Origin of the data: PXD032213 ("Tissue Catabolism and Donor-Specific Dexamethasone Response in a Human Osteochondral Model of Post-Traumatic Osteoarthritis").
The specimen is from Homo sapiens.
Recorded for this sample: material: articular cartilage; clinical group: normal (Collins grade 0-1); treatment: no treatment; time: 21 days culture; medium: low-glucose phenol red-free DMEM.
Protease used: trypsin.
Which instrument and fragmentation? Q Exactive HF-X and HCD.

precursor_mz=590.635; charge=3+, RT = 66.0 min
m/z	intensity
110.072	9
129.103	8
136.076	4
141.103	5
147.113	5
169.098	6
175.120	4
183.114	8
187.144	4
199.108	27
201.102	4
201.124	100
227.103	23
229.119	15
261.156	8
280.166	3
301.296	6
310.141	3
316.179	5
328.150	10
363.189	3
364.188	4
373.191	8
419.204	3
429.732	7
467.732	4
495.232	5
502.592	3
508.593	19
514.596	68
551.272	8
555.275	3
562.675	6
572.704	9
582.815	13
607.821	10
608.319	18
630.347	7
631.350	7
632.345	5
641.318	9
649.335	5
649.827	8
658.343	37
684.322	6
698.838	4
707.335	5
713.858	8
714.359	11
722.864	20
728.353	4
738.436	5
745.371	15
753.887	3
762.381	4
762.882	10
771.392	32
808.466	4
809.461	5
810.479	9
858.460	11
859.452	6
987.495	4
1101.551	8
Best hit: DLPETLNELHLD[-18.0106]HNK
Confidence in the match: 0.85
Mods: dehydration on D12
Chemical formula: C77H120N22O26
Cleavages seen: 12 of 14
Taxon: Homo sapiens
Observed mass: 1768.883 Da
Residues the ladder does not order: D1-L2, D12-H13
Peak labels:
110.072	9	imm H
129.103	8	y1-H2O
136.076	4	none
141.103	5	none
147.113	5	y1
169.098	6	none
175.120	4	none
183.114	8	none
187.144	4	none
199.108	27	int PE-CO
201.102	4	none
201.124	100	a2
227.103	23	int PE
229.119	15	b2
261.156	8	y2
280.166	3	none
301.296	6	none
310.141	3	int PET-H2O
316.179	5	none
328.150	10	int PET
363.189	3	none
364.188	4	y6-H2O++
373.191	8	y6++
419.204	3	none
429.732	7	y7++
467.732	4	none
495.232	5	y4
502.592	3	none
508.593	19	none
514.596	68	y13+++
551.272	8	y9++
555.275	3	int PETLN
562.675	6	none
572.704	9	none
582.815	13	none
607.821	10	y10++
608.319	18	y5
630.347	7	none
631.350	7	none
632.345	5	none
641.318	9	none
649.335	5	y11-H2O++
649.827	8	y11-NH3++
658.343	37	y11++
684.322	6	int PETLNE
698.838	4	none
707.335	5	none
713.858	8	y12-H2O++
714.359	11	y12-NH3++
722.864	20	y12++
728.353	4	y6-NH3
738.436	5	none
745.371	15	y6
753.887	3	none
762.381	4	y13-H2O++
762.882	10	y13-NH3++
771.392	32	y13++
808.466	4	none
809.461	5	none
810.479	9	none
858.460	11	y7
859.452	6	none
987.495	4	y8
1101.551	8	y9